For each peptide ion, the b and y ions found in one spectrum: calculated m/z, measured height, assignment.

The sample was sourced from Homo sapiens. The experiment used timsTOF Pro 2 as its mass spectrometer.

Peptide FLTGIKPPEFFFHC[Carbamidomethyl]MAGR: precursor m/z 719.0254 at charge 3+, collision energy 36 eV
261.160 <17.1> "b2"
303.178 <35.7> "y3"
366.157 <36.4> "y6++"
419.229 <19.3> "b4"
434.218 <8.6> "y4"
439.692 <22.9> "y7++"
513.226 <31.4> "y8++"
532.313 <7.1> "b5"
586.760 <62.2> "y9++"
594.249 <27.1> "y5"
639.350 <34.3> "b11++"
699.808 <36.4> "y11++"
731.308 <7.1> "y6"
748.334 <100.0> "y12++"
812.382 <25.7> "y13++"
861.429 <7.9> "b14++"
868.924 <7.1> "y14++"
878.376 <31.4> "y7"
947.958 <16.4> "y16++"
962.468 <16.4> "b16++"
983.556 <20.0> "b9"
1025.444 <7.1> "y8"
1130.625 <7.1> "b10"
1277.693 <7.9> "b11"
1398.608 <8.6> "y11"
1495.661 <12.9> "y12"

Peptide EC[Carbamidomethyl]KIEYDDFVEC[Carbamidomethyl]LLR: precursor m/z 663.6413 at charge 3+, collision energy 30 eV
288.203 <62.1> "y2"
290.081 <20.4> "b2"
395.218 <45.4> "y6++"
401.287 <47.2> "y3"
468.752 <67.6> "y7++"
527.213 <48.1> "b8++"
531.260 <10.2> "b4"
561.318 <61.1> "y4"
650.282 <21.3> "b10++"
660.302 <35.2> "b5"
690.360 <100.0> "y5"
789.429 <25.9> "y6"
936.497 <52.8> "y7"
1051.524 <29.6> "y8"
1053.419 <11.1> "b8"
1200.488 <22.2> "b9"

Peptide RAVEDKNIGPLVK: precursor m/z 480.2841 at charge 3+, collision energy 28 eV
246.181 <52.1> "y2"
350.193 <18.3> "b6++"
407.214 <29.6> "b7++"
456.257 <52.1> "b4"
456.318 <64.8> "y4"
463.756 <53.5> "b8++"
492.267 <46.5> "b9++"
513.340 <100.0> "y5"
571.283 <54.9> "b5"
626.424 <14.1> "y6"
699.378 <14.1> "b6"
740.466 <54.9> "y7"

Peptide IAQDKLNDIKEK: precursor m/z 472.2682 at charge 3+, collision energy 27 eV
276.155 <19.1> "y2"
392.222 <39.1> "b7++"
404.250 <100.0> "y3"
428.214 <39.1> "b4"
430.248 <46.1> "y7++"
517.334 <37.4> "y4"
556.309 <20.0> "b5"
632.361 <8.7> "y5"
634.846 <19.1> "b11++"
651.357 <53.9> "y11++"
746.404 <11.3> "y6"
859.488 <21.7> "y7"
987.583 <40.0> "y8"
1102.610 <20.0> "y9"

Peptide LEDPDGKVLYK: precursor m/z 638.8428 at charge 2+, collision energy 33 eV
243.134 <28.4> "b2"
310.176 <22.1> "y2"
358.161 <65.3> "b3"
423.260 <25.3> "y3"
522.329 <21.1> "y4"
707.445 <10.5> "y6"
822.472 <100.0> "y7"
854.425 <46.3> "b8"
919.525 <38.9> "y8"
1034.552 <30.5> "y9"

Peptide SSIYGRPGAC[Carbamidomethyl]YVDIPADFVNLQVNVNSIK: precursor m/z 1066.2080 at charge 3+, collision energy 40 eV
347.229 <9.9> "y3"
461.272 <66.4> "y4"
560.340 <19.8> "y5"
606.777 <21.8> "b11++"
664.341 <48.5> "b6"
674.383 <28.7> "y6"
687.891 <25.7> "y12++"
713.825 <35.6> "b13++"
770.367 <19.8> "b14++"
773.452 <21.8> "y7"
829.449 <100.0> "y15++"
854.412 <37.6> "b16++"
889.453 <12.9> "b9"
901.510 <10.9> "y8"
1014.594 <26.7> "y9"
1034.994 <23.8> "b19++"
1092.015 <10.9> "b20++"
1128.637 <24.8> "y10"
1148.557 <30.7> "b21++"
1212.547 <23.8> "b11"
1227.706 <10.9> "y11"
1262.120 <51.5> "b23++"
1426.642 <25.7> "b13"
1455.234 <10.9> "y26++"
1539.726 <12.9> "b14"
1657.891 <22.8> "y15"

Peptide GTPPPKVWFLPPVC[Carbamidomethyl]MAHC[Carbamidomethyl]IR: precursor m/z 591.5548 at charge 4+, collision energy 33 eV
474.204 <40.6> "y7++"
572.265 <100.0> "y9++"
585.293 <31.2> "y4"
620.791 <56.2> "y10++"
947.401 <84.4> "y7"
1046.469 <18.8> "y8"
1143.522 <18.8> "y9"

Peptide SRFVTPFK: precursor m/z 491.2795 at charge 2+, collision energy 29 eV
244.140 <23.3> "b2"
294.181 <11.7> "y2"
391.209 <49.5> "b3"
391.234 <93.2> "y3"
490.277 <46.6> "b4"
492.282 <45.6> "y4"
591.325 <100.0> "b5"
591.350 <54.3> "y5"
688.378 <9.7> "b6"
738.419 <55.3> "y6"
835.446 <10.7> "b7"